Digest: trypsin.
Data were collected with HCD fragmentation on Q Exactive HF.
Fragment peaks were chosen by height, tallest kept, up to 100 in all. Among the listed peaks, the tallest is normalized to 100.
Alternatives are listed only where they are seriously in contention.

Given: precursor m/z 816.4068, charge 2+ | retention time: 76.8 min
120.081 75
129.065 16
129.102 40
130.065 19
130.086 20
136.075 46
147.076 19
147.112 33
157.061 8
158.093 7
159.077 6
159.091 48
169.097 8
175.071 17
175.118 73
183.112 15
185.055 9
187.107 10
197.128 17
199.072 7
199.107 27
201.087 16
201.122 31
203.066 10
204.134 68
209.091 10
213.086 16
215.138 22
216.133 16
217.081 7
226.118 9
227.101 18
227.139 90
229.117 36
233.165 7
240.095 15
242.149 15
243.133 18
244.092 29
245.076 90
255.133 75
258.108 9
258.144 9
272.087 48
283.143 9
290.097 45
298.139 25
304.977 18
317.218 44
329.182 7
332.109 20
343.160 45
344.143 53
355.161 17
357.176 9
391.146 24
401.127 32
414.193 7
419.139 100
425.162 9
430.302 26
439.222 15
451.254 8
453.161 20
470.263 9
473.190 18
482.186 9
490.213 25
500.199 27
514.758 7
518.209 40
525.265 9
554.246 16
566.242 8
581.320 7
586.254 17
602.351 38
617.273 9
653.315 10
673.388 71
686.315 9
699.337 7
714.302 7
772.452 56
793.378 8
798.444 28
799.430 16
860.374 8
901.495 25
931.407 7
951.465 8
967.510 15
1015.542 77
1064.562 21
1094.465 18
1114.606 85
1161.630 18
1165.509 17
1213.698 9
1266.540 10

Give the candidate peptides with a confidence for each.
1) SSDEVVNEVAGDILGK, secure

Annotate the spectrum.
b4 419.139; y11 1114.606; y10 1015.542; y7 673.388; y2 204.134; y8 772.452; int(DEV) 344.143; b3-H2O 272.087; int(VNE) 343.160; b3 290.097; y3 317.218; b5 518.209; y1-H2O 129.102; y6 602.351; y1 147.112; b4-H2O 401.127; int(AGD) 244.092; b5-H2O 500.199; y4 430.302; y9 901.495; a5 490.213; a4 391.146; int(SDE) 332.109; y1-NH3 130.086; a2 147.076; b2 175.071; y2-NH3 187.107; b6 617.273; int(EVAG) 357.176; b2-H2O 157.061; y9++ 451.254; b8 860.374; b7-NH3 714.302

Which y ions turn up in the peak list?
y1, y2, y3, y4, y6, y7, y8, y9, y10 and y11.

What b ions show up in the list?
b2, b3, b4, b5, b6 and b8.

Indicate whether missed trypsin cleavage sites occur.
The peptide contains none.